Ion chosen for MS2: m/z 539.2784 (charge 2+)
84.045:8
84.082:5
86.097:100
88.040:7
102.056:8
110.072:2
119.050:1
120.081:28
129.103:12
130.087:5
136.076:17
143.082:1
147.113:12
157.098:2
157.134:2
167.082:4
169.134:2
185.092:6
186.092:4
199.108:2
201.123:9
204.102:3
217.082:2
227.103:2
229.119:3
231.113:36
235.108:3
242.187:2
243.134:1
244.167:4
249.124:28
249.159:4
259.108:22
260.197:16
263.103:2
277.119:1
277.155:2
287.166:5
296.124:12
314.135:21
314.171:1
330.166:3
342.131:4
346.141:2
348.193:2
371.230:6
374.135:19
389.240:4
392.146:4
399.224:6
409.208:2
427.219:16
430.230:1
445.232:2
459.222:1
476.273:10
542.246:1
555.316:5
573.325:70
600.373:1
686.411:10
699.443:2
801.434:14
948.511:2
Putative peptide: EFDLPSELK, 99%
Molecular formula: C49H76N10O17
Precursor error: +3.0 ppm
Share of listed intensity explained: 81%
Cleavages seen: 8 of 8
Measured neutral mass: 1076.542 Da
Explained peaks: 147.11: y(1)+; 260.20: y(2)+; 389.24: y(3)+; 476.27: y(4)+; 573.33: y(5)+; 287.17: y(5)++; 686.41: y(6)+; 801.43: y(7)+; 948.51: y(8)+; 277.12: b(2)+; 392.15: b(3)+; 129.10: y(1)-H2O+; 130.09: y(1)-NH3+; 242.19: y(2)-H2O+; 371.23: y(3)-H2O+; 555.32: y(5)-H2O+; 259.11: b(2)-H2O+; 374.14: b(3)-H2O+; 102.06: a(1)+; 249.12: a(2)+; 157.10: internal PS-CO; 167.08: internal PS-H2O; 185.09: internal PS; 201.12: internal DL-CO; 217.08: internal SE; 229.12: internal DL; 235.11: internal FD-CO; 243.13: internal EL; 263.10: internal FD; 296.12: internal PSE-H2O; 314.14: internal PSE; 330.17: internal SEL; 427.22: internal LPSE; 84.05: immonium E-H2O; 84.08: immonium K-NH3; 86.10: immonium L/I; 88.04: immonium D; 120.08: immonium F

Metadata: Protein digestion was performed with trypsin. Ions fragmented via HCD.